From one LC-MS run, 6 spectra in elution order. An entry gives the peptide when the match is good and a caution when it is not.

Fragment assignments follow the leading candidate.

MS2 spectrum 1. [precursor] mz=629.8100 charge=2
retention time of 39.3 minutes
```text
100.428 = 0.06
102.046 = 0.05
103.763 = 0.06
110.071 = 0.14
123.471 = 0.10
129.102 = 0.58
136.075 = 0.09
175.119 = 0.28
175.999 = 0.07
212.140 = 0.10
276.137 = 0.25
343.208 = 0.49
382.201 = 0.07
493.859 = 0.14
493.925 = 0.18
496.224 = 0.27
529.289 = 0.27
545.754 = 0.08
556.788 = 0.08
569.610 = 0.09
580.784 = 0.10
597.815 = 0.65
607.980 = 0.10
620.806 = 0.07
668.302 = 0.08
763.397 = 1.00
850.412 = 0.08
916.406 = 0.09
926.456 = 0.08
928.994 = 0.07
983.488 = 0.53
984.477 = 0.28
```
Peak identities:
175.119  y(1) +R
343.208  y(3) +PA
529.289  y(4) +W
763.397  y(6) +PH
382.201  y(6)(2+)
926.456  y(7) +Y
983.488  y(8) +G
276.137  b(2) +M(ox)K
496.224  b(4) +GY
916.406  b(7) +PHW
212.140  b(2)-64
620.806  p-18(2+)
110.071  immonium H
136.075  immonium Y
Interpretation: M(ox)KGYPHWPAR
Probability correct: 99%
Next best: nothing close

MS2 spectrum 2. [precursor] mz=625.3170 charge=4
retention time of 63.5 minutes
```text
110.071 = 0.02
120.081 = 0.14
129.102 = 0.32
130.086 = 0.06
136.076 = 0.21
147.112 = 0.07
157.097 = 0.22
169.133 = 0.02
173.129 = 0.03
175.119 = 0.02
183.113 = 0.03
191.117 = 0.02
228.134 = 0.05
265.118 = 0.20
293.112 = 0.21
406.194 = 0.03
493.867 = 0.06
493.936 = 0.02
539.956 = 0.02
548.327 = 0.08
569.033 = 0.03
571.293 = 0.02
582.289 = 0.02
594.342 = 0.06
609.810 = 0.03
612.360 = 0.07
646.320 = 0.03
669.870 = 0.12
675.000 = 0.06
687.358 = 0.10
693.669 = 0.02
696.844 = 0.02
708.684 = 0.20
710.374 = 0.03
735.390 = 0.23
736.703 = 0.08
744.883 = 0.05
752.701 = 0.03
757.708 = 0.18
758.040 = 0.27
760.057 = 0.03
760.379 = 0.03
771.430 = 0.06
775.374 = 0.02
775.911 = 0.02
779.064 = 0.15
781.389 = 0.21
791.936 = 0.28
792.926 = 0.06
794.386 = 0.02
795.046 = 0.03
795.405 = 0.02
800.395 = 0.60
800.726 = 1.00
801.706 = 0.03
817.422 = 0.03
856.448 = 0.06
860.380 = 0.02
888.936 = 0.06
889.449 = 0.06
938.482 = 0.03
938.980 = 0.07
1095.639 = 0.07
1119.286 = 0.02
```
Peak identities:
147.112  y(1) +K
594.342  y(10)(2+)
744.883  y(13)(2+) +DAD
938.482  y(16)(2+) +VC(cam)K
675.000  y(17)(3+) +M(ox)
708.684  y(18)(3+) +T
757.708  y(19)(3+) +F
781.389  y(20)(3+) +A
800.395  y(21)(3+) +G
157.097  b(2) +VG
228.134  b(3) +A
130.086  y(1)-17
129.102  a(2)
120.081  immonium F
758.040  y(19)(3+) 13C
800.726  y(21)(3+) 13C
Interpretation: VGAFTM(ox)VC(cam)KDADEAKRVESQLK
Probability correct: 90%
Next best: nothing close

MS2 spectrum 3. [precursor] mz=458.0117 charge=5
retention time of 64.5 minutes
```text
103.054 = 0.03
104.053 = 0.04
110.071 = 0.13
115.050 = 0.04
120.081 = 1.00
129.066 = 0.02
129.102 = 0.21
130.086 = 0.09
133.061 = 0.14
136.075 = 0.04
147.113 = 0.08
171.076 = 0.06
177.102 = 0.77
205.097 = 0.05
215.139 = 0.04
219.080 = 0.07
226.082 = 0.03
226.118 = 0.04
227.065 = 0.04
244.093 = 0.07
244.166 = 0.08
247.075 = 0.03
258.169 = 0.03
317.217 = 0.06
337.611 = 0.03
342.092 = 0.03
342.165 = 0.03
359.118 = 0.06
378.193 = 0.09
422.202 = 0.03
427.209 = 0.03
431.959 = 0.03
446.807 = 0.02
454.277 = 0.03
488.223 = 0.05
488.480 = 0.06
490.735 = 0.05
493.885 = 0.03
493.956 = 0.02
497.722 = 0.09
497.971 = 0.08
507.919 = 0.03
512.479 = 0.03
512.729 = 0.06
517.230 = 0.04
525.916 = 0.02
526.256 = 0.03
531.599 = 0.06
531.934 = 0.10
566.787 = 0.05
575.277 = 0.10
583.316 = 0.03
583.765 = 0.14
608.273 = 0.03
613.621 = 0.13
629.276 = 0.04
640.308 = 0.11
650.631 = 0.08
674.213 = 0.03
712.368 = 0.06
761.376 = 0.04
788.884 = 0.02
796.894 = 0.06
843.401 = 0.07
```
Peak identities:
147.113  y(1) +K
317.217  y(3) +GI
454.277  y(4) +H
583.316  y(5) +E
712.368  y(6) +E
843.401  y(7) +M
422.202  y(7)(2+)
490.735  y(8)(2+) +H
583.765  y(10)(2+) +GE
640.308  y(11)(2+) +I
427.209  y(11)(3+)
761.376  y(13)(2+) +NK
507.919  y(13)(3+)
796.894  y(14)(2+) +A
531.599  y(14)(3+)
575.277  y(15)(3+) +M
613.621  y(16)(3+) +D
205.097  b(2) +GF
129.102  y(1)-18
130.086  y(1)-17
177.102  a(2)
219.080  internal-DM-28
244.093  internal-DQ
247.075  internal-DM
359.118  internal-DQD
104.053  immonium M
110.071  immonium H
120.081  immonium F
531.934  y(14)(3+) 13C
Interpretation: GFDQDMANKIGEHMEEHGIK
Probability correct: 99%
Next best: nothing close

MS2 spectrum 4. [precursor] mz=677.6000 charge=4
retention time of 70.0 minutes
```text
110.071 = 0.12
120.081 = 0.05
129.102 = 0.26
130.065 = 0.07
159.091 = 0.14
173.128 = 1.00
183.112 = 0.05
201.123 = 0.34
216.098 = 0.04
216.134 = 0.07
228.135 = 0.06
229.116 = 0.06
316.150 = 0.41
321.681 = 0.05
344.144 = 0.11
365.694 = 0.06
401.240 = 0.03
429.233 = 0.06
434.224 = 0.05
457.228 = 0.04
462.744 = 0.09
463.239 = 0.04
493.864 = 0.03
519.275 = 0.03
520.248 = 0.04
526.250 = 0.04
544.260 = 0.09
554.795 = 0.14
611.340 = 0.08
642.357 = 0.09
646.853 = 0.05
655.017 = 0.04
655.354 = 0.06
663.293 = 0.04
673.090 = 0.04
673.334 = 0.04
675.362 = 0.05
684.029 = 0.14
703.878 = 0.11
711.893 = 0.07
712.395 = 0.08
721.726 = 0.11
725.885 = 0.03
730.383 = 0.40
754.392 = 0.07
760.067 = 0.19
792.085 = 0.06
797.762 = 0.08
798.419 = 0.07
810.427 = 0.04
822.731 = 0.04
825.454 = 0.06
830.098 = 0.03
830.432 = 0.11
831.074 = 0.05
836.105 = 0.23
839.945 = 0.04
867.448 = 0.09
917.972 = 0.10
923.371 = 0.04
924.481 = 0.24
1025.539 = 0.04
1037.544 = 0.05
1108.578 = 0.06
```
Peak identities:
520.248  y(6)
730.383  y(8) +PL
365.694  y(8)(2+)
867.448  y(9) +H
434.224  y(9)(2+)
1037.544  y(11) +LG
519.275  y(11)(2+)
1108.578  y(12) +A
554.795  y(12)(2+)
611.340  y(13)(2+) +I
646.853  y(14)(2+) +A
675.362  y(15)(2+) +G
703.878  y(16)(2+) +G
810.427  y(18)(2+) +VN
917.972  y(20)(2+) +TN
655.017  y(21)(3+) +K
1025.539  y(22)(2+) +S
684.029  y(22)(3+)
721.726  y(23)(3+) +I
760.067  y(24)(3+) +D
797.762  y(25)(3+) +L
836.105  y(26)(3+) +D
201.123  b(2) +SL
316.150  b(3) +D
429.233  b(4) +L
544.260  b(5) +D
183.112  b(2)-18
526.250  b(5)-18
173.128  a(2)
401.240  a(4)
216.098  internal-TN
216.134  internal-SK
228.135  internal-LGG
229.116  internal-LD
344.144  internal-DLD
457.228  internal-LDLD
110.071  immonium H
655.354  y(21)(3+) 13C
Interpretation: SLDLDISKTNVNGGAIALGHPLGGSGSR picked at isotope +1
Probability correct: 70%
Next best: SLDLDISKTNVN(deam)GGAIALGHPLGGSGSR, 10%; SLDLDISKTN(deam)VNGGAIALGHPLGGSGSR, 10%

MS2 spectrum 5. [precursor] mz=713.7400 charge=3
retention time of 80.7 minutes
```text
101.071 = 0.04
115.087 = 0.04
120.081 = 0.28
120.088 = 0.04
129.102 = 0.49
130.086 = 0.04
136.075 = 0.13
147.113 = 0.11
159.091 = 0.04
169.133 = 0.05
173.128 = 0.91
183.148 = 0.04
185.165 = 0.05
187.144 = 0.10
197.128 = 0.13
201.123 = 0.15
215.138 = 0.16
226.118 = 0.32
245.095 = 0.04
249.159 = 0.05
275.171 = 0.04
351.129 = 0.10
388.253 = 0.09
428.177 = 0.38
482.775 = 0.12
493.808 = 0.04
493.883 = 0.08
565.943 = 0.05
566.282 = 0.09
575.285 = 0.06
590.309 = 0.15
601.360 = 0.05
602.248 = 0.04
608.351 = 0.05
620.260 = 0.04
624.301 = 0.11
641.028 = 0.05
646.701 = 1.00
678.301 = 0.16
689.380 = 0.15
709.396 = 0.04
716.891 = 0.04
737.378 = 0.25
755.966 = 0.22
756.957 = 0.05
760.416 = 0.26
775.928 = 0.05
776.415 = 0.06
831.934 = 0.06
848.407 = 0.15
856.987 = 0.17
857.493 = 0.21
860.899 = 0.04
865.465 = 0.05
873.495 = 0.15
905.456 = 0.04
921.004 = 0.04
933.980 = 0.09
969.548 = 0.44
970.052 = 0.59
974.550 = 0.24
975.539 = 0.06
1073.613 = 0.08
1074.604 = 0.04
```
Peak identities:
147.113  y(1) +K
275.171  y(2) +Q
388.253  y(3) +L
590.309  y(5) +SD
689.380  y(6) +V
760.416  y(7) +A
873.495  y(8) +L
974.550  y(9) +T
1073.613  y(10) +V
601.360  y(11)(2+) +K
755.966  y(14)(2+) +PVL
856.987  y(16)(2+) +SD
969.548  y(18)(2+) +PQ
646.701  y(18)(3+)
201.123  b(2) +SL
129.102  y(1)-18
130.086  y(1)-17
173.128  a(2)
428.177  internal-PQSD
624.301  internal-PQSDPV
101.071  immonium Q
857.493  y(16)(2+) 13C
970.052  y(18)(2+) 13C
Interpretation: SLPQSDPVLKVTLAVSDLQK picked at isotope +1
Probability correct: 90%
Next best: nothing close

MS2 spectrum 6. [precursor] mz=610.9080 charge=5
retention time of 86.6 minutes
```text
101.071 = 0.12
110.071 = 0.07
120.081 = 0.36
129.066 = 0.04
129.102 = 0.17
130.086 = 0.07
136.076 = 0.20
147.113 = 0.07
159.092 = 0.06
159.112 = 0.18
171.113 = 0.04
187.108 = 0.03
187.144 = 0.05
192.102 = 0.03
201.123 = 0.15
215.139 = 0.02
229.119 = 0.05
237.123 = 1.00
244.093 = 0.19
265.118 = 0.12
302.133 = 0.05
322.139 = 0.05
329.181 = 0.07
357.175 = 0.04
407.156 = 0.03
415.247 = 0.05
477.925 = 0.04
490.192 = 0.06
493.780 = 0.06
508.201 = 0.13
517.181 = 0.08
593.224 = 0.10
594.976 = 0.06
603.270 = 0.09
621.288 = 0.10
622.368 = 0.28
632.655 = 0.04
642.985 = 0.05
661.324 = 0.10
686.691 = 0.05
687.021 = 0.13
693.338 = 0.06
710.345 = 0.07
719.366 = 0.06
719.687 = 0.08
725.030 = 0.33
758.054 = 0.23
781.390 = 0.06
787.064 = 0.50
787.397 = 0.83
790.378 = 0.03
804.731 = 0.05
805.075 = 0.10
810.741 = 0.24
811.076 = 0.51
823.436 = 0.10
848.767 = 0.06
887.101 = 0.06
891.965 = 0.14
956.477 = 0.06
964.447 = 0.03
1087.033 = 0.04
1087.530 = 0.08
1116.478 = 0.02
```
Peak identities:
147.113  y(1) +K
622.368  y(10)(2+)
415.247  y(10)(3+)
823.436  y(14)(2+)
891.965  y(15)(2+) +H
594.976  y(15)(3+)
686.691  y(17)(3+) +FQ
1087.033  y(18)(2+) +D
725.030  y(18)(3+)
758.054  y(19)(3+) +V
787.064  y(20)(3+) +S
810.741  y(21)(3+) +A
265.118  b(2) +TY
322.139  b(3) +G
508.201  b(5) +AD
621.288  b(6) +L
129.102  y(1)-18
130.086  y(1)-17
490.192  b(5)-18
237.123  a(2)
129.066  internal-GA
159.112  internal-SV-28
187.108  internal-SV
187.144  internal-TI-28
201.123  internal-DL-28
215.139  internal-TI
229.119  internal-DL
244.093  internal-GAD
302.133  internal-SVD
329.181  internal-TIN
357.175  internal-GADL
407.156  internal-YGAD
101.071  immonium Q
110.071  immonium H
120.081  immonium F
136.076  immonium Y
159.092  immonium W
787.397  y(20)(3+) 13C
811.076  y(21)(3+) 13C
1087.530  y(18)(2+) 13C
Interpretation: TYGADLASVDFQHASEDARKTINQWVK
Probability correct: 90%
Next best: nothing close

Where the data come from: The sample originates from Homo sapiens. Experimental condition: clinical group: acute myeloid leukemia; method: Q Exactive LC-MS/MS. The proteins underwent trypsin digestion. Fragmentation technique: HCD.